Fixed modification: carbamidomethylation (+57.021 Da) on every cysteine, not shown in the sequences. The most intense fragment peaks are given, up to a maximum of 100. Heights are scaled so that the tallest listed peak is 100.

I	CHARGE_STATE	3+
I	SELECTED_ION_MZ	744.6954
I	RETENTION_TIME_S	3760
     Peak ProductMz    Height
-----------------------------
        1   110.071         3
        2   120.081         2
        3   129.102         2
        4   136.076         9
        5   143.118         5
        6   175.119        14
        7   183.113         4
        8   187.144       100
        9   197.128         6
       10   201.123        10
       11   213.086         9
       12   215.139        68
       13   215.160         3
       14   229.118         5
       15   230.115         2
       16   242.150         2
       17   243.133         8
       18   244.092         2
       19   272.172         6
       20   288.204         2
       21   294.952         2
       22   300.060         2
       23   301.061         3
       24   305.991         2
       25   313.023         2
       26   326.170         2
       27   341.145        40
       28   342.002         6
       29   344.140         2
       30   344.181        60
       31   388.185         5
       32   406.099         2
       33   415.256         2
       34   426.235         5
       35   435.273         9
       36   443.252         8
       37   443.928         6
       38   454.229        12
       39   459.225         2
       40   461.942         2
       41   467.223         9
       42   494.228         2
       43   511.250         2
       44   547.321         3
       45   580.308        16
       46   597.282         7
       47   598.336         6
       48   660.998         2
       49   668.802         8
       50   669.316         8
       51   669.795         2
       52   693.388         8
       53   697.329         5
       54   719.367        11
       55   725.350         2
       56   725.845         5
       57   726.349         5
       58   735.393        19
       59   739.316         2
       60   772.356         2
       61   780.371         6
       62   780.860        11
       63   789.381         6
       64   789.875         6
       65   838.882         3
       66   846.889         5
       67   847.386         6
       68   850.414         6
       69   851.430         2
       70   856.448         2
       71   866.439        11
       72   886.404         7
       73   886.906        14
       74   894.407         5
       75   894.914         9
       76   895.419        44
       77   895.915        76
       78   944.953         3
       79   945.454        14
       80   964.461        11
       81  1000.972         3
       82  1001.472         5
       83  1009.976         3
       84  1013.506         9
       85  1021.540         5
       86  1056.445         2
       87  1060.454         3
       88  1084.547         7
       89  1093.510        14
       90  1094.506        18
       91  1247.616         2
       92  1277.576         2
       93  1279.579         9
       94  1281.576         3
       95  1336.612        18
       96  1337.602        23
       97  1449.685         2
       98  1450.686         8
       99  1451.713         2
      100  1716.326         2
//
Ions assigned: 175.12 is y1 +R, 288.20 is y2 +L, 435.27 is y3 +F, 598.34 is y4 +Y, 735.39 is y5 +H, 850.41 is y6 +D, 964.46 is y7 +N, 1093.51 is y8 +E, 1279.58 is y9 +W, 1336.61 is y10 +G, 668.80 is y10++, 1449.69 is y11 +L, 725.35 is y11++, 789.38 is y12++ +Q, 846.89 is y13++ +D, 895.42 is y14++ +P, 944.95 is y15++ +V, 215.14 is b2 +TL, 344.18 is b3 +E, 443.25 is b4 +V, 780.37 is y12-H2O++, 780.86 is y12-NH3++, 886.40 is y14-H2O++, 886.91 is y14-NH3++, 1000.97 is y16-NH3++, 197.13 is b2-H2O, 326.17 is b3-H2O, 187.14 is a2, 415.26 is a4, 201.12 is internal EV-CO, 213.09 is internal PD, 229.12 is internal EV, 242.15 is internal QL, 243.13 is internal LE, 244.09 is internal DQ, 341.15 is internal PDQ, 454.23 is internal PDQL, 511.25 is internal PDQLG, 697.33 is internal PDQLGW, 110.07 is imm(H), 120.08 is imm(F), 136.08 is imm(Y), 847.39 is y13++ M+1, 895.92 is y14++ M+1, 1001.47 is y16-NH3++ M+1, 1094.51 is y8 M+1
Best hit: TLEVPDQLGWENDHYFLR
Match confidence: confident
Modified residues: none | Error: -0.2 ppm | Share of listed intensity explained: 72% | Cleavages seen: 16 of 17 | Observed mass: 2231.064 Da | Order not shown by the fragments: T1-L2

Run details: The sample was taken from Homo sapiens. The data were collected using HCD fragmentation.